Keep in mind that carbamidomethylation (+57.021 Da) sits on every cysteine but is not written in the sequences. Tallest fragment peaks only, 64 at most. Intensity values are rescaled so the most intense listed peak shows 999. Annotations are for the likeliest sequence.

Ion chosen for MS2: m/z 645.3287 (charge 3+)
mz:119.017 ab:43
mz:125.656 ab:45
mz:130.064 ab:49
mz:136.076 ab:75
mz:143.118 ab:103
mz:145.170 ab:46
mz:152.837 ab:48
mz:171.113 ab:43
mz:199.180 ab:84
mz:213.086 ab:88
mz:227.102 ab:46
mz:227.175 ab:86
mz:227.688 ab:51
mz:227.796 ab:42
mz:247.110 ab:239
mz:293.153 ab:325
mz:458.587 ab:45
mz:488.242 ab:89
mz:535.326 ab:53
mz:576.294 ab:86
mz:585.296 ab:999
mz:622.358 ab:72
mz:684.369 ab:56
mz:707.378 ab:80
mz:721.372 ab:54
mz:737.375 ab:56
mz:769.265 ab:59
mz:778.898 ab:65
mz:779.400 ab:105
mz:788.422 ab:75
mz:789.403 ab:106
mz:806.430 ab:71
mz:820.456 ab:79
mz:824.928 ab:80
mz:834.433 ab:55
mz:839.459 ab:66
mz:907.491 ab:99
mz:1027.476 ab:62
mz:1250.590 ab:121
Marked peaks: 143.118 = a2 | 171.113 = b2 | 213.086 = int DP | 293.153 = y5(2+) | 488.242 = y4 | 535.326 = int PPQVL | 585.296 = y5 | 622.358 = int PPQVLS | 684.369 = y6 | 707.378 = b7 | 820.456 = b8 | 824.928 = y15(2+) | 907.491 = b9 | 1027.476 = y9 | 1250.590 = b12
First choice: GIDPPQVLSPDMVPPSER (0.90)
Modified residues: none; Mass error: +1.4 ppm; Share of listed intensity explained: 58%; Source protein: Epidermal growth factor receptor substrate 15-like 1 (EPS15L1, Q9UBC2); Location: 347-364; Observed mass: 1932.964 Da

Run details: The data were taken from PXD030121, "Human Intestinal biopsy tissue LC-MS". The sample was sourced from Homo sapiens. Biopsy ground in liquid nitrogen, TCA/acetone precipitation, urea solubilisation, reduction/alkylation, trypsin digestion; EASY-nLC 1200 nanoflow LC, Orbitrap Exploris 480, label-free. The sample: material: colon biopsy tissue; clinical group: severe ulcerative colitis; treatment: none (no infliximab history). The peptides result from digestion with trypsin. Data were collected with HCD fragmentation on Orbitrap Exploris 480.